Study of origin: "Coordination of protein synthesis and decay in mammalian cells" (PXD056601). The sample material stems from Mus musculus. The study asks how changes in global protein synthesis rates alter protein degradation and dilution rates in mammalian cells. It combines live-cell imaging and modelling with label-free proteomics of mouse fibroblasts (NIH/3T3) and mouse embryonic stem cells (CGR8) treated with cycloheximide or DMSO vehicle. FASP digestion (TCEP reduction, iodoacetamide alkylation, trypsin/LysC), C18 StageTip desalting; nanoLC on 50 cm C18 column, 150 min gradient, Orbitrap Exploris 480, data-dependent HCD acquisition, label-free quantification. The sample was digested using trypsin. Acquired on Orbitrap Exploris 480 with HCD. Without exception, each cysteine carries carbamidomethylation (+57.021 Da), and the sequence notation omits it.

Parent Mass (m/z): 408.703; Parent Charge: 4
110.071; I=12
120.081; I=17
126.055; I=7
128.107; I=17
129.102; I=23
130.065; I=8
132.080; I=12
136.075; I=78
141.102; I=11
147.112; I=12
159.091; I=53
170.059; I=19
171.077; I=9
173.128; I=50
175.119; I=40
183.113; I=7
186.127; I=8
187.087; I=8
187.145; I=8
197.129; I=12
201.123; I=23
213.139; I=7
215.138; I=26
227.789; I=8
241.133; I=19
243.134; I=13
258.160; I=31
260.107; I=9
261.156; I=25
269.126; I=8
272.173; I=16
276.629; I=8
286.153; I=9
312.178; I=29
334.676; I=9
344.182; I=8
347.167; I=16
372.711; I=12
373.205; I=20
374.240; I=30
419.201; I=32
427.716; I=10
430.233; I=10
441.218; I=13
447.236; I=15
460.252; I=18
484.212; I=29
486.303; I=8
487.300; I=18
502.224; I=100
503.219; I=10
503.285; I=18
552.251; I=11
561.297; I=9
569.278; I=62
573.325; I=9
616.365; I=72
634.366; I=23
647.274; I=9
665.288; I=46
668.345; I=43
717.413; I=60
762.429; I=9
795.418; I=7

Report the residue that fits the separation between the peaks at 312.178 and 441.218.
The gap equals 129.040 and corresponds to glutamate (E), which has a residue mass of 129.043.

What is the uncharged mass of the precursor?
Evaluating 4 × (m/z − 1.00728) gives 1630.783 Da.

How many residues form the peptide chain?
12 amino acid residues.

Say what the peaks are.
110.07: imm H | 136.08: imm Y | 159.09: imm W | 175.12: y1 | 269.13: b2-NH3 | 276.63: y4-NH3 2+ | 286.15: b2 | 312.18: y2 | 334.68: y5 2+ | 419.20: y6-NH3 2+ | 427.72: y6 2+ | 441.22: y3 | 484.21: b4-H2O | 502.22: b4 | 552.25: y4-NH3 | 569.28: y4 | 647.27: b5-H2O | 665.29: b5 | 668.35: y5

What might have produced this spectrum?
ERTDYLWVQEHR, 99%